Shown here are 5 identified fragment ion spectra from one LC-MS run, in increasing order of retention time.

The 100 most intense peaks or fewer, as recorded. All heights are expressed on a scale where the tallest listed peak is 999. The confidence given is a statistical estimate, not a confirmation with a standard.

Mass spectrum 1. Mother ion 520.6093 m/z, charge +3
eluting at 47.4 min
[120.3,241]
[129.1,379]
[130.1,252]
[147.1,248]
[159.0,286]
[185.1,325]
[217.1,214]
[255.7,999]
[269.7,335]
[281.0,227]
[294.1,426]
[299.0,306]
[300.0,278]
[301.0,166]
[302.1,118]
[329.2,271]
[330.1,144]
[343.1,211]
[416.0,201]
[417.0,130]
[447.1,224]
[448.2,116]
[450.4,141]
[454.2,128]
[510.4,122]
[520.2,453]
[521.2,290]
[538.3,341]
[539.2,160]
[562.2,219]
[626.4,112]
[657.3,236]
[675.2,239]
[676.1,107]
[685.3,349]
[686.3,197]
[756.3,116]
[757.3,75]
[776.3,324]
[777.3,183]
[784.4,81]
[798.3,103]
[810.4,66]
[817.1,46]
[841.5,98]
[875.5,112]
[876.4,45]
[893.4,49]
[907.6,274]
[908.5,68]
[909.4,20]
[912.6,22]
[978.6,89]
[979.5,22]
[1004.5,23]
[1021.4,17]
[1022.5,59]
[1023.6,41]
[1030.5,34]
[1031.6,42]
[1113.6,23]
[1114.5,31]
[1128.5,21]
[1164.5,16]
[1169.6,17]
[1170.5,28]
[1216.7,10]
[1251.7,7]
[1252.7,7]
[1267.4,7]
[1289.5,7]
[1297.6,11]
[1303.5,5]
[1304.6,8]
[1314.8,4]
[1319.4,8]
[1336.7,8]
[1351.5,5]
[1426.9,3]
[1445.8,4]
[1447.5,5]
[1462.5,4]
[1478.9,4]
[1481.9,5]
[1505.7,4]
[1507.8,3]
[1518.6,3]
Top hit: RHPFFVTIDWNK
Chance of being right: 99%
Bonds covered: 9 of 11
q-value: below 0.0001
Precursor neutral mass: 1558.806 Da
Residues whose order the peaks leave open: R1-H2, W10-N11
Assigned peaks:
129.1 → a1
147.1 → y1
159.0 → immonium W
269.7 → b4++
294.1 → b2
343.1 → b5++
447.1 → y3
538.3 → b4
539.2 → b4 13C
562.2 → y4
657.3 → y5-H2O or a5
675.2 → y5
676.1 → y5 13C
685.3 → b5
686.3 → b5 13C
776.3 → y6
777.3 → y6 13C
784.4 → b6
875.5 → y7
876.4 → y7 13C
1004.5 → y8-H2O
1022.5 → y8
1023.6 → y8 13C
1113.6 → b9
1169.6 → y9

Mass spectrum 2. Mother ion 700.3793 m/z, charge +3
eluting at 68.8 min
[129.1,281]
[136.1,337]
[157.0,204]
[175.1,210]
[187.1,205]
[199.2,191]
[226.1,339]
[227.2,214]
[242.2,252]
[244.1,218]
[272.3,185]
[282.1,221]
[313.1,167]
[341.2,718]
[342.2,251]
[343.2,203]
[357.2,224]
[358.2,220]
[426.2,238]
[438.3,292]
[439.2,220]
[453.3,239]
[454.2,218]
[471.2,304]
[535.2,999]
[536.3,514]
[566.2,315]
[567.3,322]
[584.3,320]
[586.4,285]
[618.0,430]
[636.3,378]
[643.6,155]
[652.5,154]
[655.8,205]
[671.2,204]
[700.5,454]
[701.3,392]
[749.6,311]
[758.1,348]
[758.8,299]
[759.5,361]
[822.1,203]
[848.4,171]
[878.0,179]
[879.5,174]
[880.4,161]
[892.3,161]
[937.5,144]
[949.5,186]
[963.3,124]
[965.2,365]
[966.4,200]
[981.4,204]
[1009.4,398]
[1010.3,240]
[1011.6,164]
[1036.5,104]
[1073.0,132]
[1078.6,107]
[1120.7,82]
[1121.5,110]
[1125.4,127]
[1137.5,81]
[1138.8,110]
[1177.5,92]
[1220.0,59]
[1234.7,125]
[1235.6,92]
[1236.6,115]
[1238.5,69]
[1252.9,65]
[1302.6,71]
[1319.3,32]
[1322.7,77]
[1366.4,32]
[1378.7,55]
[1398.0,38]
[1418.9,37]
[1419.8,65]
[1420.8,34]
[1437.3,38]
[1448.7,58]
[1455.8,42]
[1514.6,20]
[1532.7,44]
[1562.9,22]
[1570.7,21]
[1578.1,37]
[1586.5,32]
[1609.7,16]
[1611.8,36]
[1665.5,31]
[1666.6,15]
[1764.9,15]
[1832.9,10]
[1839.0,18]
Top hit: QTGAILPPSPQMEITPPPPK
Chance of being right: 99%
Bonds covered: 11 of 19
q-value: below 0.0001
Precursor neutral mass: 2098.116 Da
Residues whose order the peaks leave open: Q1-I5, P8-S9, M12-I14, P19-K20
Assigned peaks:
129.1 → y1-H2O
226.1 → y2-H2O
244.1 → y2
341.2 → y3
438.3 → y4
453.3 → b5-H2O
471.2 → b5
535.2 → y5
566.2 → b6-H2O
567.3 → b6-NH3
584.3 → b6
618.0 → y11++
636.3 → y6
652.5 → y12-H2O++
749.6 → y7 or y14-H2O++
758.1 → y14++
848.4 → b9-NH3
1009.4 → y9
1010.3 → y9 13C
1137.5 → y10
1234.7 → y11
1235.6 → y11 13C
1322.7 → a13
1418.9 → y13
1611.8 → y15-NH3
1839.0 → b18-NH3

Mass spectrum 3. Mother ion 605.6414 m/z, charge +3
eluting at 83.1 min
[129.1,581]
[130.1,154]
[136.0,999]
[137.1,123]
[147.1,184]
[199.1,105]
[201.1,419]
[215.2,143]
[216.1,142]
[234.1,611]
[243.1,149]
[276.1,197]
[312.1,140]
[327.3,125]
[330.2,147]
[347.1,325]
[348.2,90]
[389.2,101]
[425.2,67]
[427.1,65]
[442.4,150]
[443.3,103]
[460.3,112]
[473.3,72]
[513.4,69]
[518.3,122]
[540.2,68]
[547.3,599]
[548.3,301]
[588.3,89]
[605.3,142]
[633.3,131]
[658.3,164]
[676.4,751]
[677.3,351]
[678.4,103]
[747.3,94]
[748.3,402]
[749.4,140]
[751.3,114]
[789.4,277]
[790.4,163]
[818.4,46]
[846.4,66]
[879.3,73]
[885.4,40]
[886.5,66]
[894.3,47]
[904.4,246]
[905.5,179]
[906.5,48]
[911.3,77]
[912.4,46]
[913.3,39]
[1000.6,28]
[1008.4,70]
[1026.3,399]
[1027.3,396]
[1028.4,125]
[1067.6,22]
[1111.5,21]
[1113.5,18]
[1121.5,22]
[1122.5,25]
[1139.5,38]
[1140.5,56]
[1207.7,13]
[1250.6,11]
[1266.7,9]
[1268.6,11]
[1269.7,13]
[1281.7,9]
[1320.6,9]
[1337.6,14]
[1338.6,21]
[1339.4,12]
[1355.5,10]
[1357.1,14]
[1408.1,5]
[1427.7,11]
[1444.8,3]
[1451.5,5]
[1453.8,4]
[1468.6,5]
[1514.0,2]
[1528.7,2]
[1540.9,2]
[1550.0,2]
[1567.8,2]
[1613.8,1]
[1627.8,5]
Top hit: FKLEDDYDLESLLSK
Chance of being right: 98%
Bonds covered: 13 of 14
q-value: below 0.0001
Precursor neutral mass: 1813.902 Da
Residues whose order the peaks leave open: F1-K2
Assigned peaks:
129.1 → y1-H2O
136.0 → immonium Y
147.1 → y1
234.1 → y2
276.1 → b2
330.2 → y3-NH3
347.1 → y3
389.2 → b3
460.3 → y4
518.3 → b4
547.3 → y5
633.3 → b5
658.3 → y6-H2O
676.4 → y6
677.3 → y6 13C
748.3 → b6
749.4 → b6 13C
789.4 → y7
790.4 → y7 13C
886.5 → y8-H2O
894.3 → b7-NH3
904.4 → y8
905.5 → y8 13C
911.3 → b7
912.4 → b7 13C
1008.4 → b8-H2O
1026.3 → b8
1067.6 → y9
1111.5 → a9
1121.5 → b9-H2O
1122.5 → b9-NH3
1139.5 → b9
1268.6 → b10
1468.6 → b12

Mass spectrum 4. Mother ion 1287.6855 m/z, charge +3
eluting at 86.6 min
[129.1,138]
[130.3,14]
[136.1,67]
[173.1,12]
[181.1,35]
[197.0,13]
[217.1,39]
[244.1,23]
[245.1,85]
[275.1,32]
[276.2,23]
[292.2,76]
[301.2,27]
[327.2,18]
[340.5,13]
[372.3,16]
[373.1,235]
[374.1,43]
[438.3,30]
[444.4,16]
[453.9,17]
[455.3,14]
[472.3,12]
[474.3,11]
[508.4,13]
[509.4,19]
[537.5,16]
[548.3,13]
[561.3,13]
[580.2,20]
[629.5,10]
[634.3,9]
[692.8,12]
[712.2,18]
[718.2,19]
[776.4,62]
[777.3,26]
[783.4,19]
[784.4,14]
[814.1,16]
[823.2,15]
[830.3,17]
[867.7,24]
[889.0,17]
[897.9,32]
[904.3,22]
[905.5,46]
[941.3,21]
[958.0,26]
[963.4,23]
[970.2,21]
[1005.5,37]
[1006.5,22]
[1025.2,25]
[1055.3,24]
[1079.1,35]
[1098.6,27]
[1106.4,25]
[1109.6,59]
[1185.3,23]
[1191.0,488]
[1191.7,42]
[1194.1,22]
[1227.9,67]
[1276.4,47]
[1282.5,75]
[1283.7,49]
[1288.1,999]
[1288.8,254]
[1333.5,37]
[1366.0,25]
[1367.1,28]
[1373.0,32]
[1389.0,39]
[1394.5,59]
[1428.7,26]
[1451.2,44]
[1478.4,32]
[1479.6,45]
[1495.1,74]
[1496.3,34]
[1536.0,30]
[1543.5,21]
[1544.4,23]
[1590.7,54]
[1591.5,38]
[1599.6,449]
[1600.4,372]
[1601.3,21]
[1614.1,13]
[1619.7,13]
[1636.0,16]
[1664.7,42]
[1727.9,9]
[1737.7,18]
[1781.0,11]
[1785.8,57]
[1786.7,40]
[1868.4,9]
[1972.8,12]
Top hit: YQPFKPLSIGGIIILRDTSEEEEQLVEPVAAHGPK
Chance of being right: 90%
Bonds covered: 13 of 34
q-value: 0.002
Precursor neutral mass: 3860.035 Da
Residues whose order the peaks leave open: Y1-Q2, P3-F4, P6-S8, G10-Q24, L25-V26, P28-V29, P34-K35
Assigned peaks:
129.1 → y1-H2O
136.1 → immonium Y
244.1 → y2
275.1 → b2-NH3
292.2 → b2
301.2 → y3
438.3 → y4
509.4 → y5
580.2 → y6
776.4 → y8
777.3 → y8 13C
905.5 → y9
1109.6 → y31+++
1191.0 → y33+++
1373.0 → b24++
1394.5 → y26++
1451.2 → y27++
1543.5 → b27++
1599.6 → y30++
1781.0 → b32++
1785.8 → y33++

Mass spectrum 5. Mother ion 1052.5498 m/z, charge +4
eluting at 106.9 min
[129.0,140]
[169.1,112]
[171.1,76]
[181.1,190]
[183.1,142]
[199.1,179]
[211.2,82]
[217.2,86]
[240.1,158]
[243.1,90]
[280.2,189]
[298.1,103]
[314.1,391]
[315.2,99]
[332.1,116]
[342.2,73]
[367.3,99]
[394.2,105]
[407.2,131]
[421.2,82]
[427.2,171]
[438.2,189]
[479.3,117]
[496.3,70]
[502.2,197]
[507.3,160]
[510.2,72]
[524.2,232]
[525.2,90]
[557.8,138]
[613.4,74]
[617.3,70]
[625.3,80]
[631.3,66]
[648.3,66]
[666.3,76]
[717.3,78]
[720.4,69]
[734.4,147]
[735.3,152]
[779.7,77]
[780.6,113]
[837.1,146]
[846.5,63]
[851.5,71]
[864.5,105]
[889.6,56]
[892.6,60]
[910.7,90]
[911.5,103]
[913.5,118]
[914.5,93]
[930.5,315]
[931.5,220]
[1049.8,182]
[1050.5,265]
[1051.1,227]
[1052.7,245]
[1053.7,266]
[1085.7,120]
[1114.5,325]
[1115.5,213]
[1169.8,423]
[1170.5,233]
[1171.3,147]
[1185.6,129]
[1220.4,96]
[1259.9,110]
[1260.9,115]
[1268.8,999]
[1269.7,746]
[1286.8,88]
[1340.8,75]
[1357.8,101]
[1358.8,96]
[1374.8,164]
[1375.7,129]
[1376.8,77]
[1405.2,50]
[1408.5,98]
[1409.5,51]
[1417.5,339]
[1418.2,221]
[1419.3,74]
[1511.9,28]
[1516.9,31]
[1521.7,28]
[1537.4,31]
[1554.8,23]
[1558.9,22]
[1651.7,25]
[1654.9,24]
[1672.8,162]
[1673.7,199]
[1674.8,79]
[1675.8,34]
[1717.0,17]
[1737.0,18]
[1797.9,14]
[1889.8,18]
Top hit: QNAPIPLPVPFSLPTVPTPAAPISEPSTTTAPEEEKPEEK
Chance of being right: 90%
Bonds covered: 14 of 39
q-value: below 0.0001
Precursor neutral mass: 4206.170 Da
Residues whose order the peaks leave open: Q1-N2, P4-I5, P6-L7, P8-V9, P10-L13, P14-V16, P19-A20, A21-E25, P26-T30, P32-K36, P37-K40
Assigned peaks:
129.0 → y1-H2O
243.1 → b2
314.1 → b3
394.2 → b4-NH3
496.3 → a5
502.2 → y4
507.3 → b5-NH3
524.2 → b5
525.2 → b5 13C
557.8 → y9++
613.4 → y5-NH3
717.3 → b7-NH3
734.4 → b7
837.1 → y15++
913.5 → b9-NH3
930.5 → b9
931.5 → b9 13C
1085.7 → y20++
1114.5 → y9
1115.5 → y9 13C
1169.8 → y22++
1185.6 → y10
1220.4 → y23++
1268.8 → y24++
1357.8 → b13-NH3
1358.8 → b13-NH3 13C
1374.8 → b13
1375.7 → b13 13C
1417.5 → y27++
1511.9 → b30++
1554.8 → b15-H2O
1672.8 → y15
1673.7 → y15 13C

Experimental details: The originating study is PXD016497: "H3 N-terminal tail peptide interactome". The sample under study is from Xenopus laevis. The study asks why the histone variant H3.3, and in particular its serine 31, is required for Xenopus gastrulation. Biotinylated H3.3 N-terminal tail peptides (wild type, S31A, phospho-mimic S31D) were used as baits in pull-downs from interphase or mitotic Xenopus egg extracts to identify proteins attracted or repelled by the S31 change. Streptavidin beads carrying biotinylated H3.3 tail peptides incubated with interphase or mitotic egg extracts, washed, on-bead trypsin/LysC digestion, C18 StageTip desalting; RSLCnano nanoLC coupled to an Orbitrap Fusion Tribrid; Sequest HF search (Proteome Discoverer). Cleaved with trypsin. How were the ions fragmented? By HCD. Expect fragment mass errors of up to 0.5 m/z.